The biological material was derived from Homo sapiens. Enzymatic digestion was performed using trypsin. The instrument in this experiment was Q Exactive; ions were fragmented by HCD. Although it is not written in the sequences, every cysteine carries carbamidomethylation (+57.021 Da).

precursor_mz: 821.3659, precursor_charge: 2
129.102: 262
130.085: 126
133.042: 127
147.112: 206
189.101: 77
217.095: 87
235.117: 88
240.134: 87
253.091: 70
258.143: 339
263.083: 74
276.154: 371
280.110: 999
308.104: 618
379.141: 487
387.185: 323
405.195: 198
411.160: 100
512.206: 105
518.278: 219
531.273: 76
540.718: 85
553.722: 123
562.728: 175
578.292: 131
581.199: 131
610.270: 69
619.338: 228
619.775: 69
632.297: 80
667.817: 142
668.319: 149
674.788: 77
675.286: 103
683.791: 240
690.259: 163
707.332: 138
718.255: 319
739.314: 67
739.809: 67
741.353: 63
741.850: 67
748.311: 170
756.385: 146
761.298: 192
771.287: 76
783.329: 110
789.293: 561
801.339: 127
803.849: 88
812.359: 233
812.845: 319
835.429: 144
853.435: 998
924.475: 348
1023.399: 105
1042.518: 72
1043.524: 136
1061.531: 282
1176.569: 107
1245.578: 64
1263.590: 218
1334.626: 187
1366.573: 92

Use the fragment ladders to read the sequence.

The precursor ion (m/z 821.3659, charge 2+) has a neutral mass of 1640.717 Da.

Take water plus a proton (19.018) as the start and read the y series from the C-terminus:
y1 147.112: +128.094 = K
y2 276.154: +129.042 = E
y3 405.195: +129.041 = E
y4 518.278: +113.083 = L/I
y6 756.385: +238.107 = maybe H + T; order not shown
y7 853.435: +97.050 = P
y8 924.475: +71.040 = A
y9 1061.531: +137.056 = H
y11 1263.590: +202.059 = maybe A + M, or D + S; order not shown
y12 1334.626: +71.036 = A
MH+ - last y ion: 307.10 = maybe C(+57.02) + F; order not shown

The b series is read from the N-terminus and starts from a proton (1.007):
b2 308.104: +307.097 = maybe C(+57.02) + F; order not shown
b3 379.141: +71.037 = A
b5 581.199: +202.058 = maybe A + M, or D + S; order not shown
b6 718.255: +137.056 = H
b7 789.293: +71.038 = A
b9 1023.399: +234.106 = maybe A + Y, or F + S, or H + P; order not shown
b? 1366.573: +343.174 = a gap of unknown composition
Delta (MH+ - H2O - last b): 257.14 = maybe E + K, or R + T; order not shown

b 1023.399 plus y 756.385 differs from the neutral mass plus two protons by 137.05 = H
b 1023.399 plus y 518.278 differs from the neutral mass plus two protons by 101.05 = T

Together the steps give [307.097 Da]A[202.058 Da]HAPHTLEEK, with each open stretch written as its mass. L = Leu or Ile.

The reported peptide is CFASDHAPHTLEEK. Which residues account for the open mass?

307.097 Da is C(+57.02)F, whose residues add up to 307.099.
202.058 Da is SD, whose residues add up to 202.059.
Peptide mass: 1640.725 Da (calculated).

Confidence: 99%
Ions assigned:
- 129.102: y1-H2O
- 130.085: y1-NH3
- 133.042: a1
- 147.112: y1
- 235.117: internal PH
- 253.091: internal DH
- 258.143: y2-H2O
- 276.154: y2
- 280.110: a2
- 308.104: b2
- 379.141: b3
- 387.185: y3-H2O
- 405.195: y3
- 411.160: internal ASDH
- 512.206: b9(2+)
- 518.278: y4
- 531.273: y9(2+)
- 553.722: b10-H2O(2+)
- 562.728: b10(2+)
- 578.292: internal PHTLE
- 581.199: b5
- 610.270: b11-H2O(2+)
- 632.297: y11(2+)
- 667.817: y12(2+)
- 668.319: y12(2+) M+1
- 674.788: b12-H2O(2+)
- 675.286: b12-H2O(2+) M+1
- 683.791: b12(2+)
- 690.259: a6
- 707.332: internal PHTLEE
- 718.255: b6
- 739.314: b13-H2O(2+)
- 739.809: b13-H2O(2+) M+1
- 741.353: y13(2+)
- 741.850: y13(2+) M+1
- 748.311: b13(2+)
- 756.385: y6
- 761.298: a7
- 771.287: b7-H2O
- 789.293: b7
- 812.359: precursor-H2O(2+)
- 812.845: precursor-NH3(2+)
- 835.429: y7-H2O
- 853.435: y7
- 924.475: y8
- 1023.399: b9
- 1043.524: y9-H2O
- 1061.531: y9
- 1245.578: y11-H2O
- 1263.590: y11
- 1334.626: y12
- 1366.573: b12